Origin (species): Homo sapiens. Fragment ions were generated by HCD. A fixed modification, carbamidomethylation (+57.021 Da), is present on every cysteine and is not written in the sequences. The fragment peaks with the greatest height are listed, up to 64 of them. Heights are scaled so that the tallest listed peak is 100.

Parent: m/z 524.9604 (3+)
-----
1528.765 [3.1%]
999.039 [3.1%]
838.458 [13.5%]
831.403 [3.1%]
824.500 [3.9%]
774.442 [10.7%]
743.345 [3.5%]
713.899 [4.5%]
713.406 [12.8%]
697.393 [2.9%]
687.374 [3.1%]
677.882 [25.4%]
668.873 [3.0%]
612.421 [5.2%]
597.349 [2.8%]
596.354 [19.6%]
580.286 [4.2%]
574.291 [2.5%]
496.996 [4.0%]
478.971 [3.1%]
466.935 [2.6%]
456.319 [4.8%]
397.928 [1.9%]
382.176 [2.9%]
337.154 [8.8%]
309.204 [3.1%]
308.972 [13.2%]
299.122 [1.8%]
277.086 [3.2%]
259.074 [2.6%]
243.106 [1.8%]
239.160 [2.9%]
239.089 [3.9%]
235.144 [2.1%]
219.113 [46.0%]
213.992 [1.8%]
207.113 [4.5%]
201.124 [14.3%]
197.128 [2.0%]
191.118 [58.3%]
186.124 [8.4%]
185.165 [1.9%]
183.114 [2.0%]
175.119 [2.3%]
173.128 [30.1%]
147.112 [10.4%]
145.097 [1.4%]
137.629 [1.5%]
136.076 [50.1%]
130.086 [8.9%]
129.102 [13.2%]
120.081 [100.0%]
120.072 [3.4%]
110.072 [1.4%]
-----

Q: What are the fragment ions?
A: y1 +K (147.11), y4 +PVL (456.32), y5 +R (612.42), y7 +PD (824.50), y10(2+) +PNR (596.35), y11(2+) +Y (677.88), y12(2+) +A (713.41), b2 +FA (219.11), b3 +Y (382.18), y1-18 (129.10), y1-17 (130.09), y11-18(2+) (668.87), a2 (191.12), int. PV (197.13), int. PNRPD (580.29), immonium F (120.08), immonium Y (136.08)

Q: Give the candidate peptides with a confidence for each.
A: FAYPNRPDRPVLK 99%

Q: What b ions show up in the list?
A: b2 and b3.